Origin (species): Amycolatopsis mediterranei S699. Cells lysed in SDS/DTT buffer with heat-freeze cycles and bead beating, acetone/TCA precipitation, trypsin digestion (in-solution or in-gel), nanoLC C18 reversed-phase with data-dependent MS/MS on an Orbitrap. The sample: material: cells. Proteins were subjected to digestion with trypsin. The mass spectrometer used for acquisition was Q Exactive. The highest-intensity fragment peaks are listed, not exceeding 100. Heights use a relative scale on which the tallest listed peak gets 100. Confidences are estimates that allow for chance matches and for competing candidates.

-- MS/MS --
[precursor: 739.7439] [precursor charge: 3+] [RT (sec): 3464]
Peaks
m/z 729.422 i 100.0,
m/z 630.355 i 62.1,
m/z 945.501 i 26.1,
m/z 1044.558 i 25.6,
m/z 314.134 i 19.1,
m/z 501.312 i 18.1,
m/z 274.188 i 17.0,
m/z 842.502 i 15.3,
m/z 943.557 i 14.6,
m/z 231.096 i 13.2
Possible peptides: {"GLFADKVDVVTETLVEQVVR": 0.90}
Monoisotopic mass: 2216.2052 Da | Precursor error: +2.1 ppm | Share of listed intensity explained: 94% | Backbone bonds with an ion: 8 of 19 | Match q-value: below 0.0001 | From protein: ATP synthase subunit delta (atpH, A0A9R0P4Z2)
Ions assigned:
| m/z | ion |
|---|---|
| 729.422 | y6 |
| 630.355 | y5 |
| 945.501 | b9 |
| 1044.558 | b10 |
| 501.312 | y4 |
| 274.188 | y2 |
| 842.502 | y7 |
| 943.557 | y8 |
| 231.096 | TE internal |